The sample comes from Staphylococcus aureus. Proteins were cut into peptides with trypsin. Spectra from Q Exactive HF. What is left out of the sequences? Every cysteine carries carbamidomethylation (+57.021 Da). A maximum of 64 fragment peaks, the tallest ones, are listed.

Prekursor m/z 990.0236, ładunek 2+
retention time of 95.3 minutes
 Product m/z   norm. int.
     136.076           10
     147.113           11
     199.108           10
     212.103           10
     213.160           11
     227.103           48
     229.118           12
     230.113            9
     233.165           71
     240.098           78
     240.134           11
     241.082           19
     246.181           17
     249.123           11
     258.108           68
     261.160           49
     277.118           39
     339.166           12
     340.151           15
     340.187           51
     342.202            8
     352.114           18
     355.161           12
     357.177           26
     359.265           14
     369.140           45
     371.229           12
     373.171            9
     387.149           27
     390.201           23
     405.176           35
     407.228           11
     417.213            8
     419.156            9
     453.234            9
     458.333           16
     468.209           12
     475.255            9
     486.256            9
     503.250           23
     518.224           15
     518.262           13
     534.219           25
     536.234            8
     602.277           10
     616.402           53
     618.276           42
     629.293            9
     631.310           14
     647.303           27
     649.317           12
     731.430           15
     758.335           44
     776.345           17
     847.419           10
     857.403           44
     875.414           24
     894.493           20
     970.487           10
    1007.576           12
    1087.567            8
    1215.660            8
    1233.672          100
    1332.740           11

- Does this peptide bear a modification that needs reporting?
  Nope.

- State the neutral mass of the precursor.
  Take the m/z, subtract 1.00728, multiply what remains by 2, and you get 1978.033 Da.

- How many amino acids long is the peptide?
  It contains 17 residues.

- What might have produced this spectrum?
  1. LFEQEVPEIYDGTVIVK | 99%

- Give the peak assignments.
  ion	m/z
immonium Y	136.076
y1	147.113
a2	233.165
y2	246.181
b2	261.160
internal QEV-H2O	339.166
internal PEI	340.187
internal QEV	357.177
y3	359.265
internal EQE-H2O	369.140
internal GTVI	371.229
internal DGTV	373.171
internal EQE	387.149
b3	390.201
internal FEQ	405.176
y4	458.333
internal PEIY	503.250
b4	518.262
internal FEQE	534.219
y6	616.402
internal PEIYD	618.276
b5-H2O	629.293
b5	647.303
y7	731.430
y8	894.493
y9	1007.576
y11-H2O	1215.660
y11	1233.672
y12	1332.740

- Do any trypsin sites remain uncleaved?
  Zero.

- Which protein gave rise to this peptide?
  Transcription termination/antitermination protein NusA (nusA, A0A6G4QKM0), residues 208 to 224 (other genes whose proteins hold it: 1).

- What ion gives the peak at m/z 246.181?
  What appears at m/z 246.181 is y2, namely the last 2 residues (VK), charge 1+.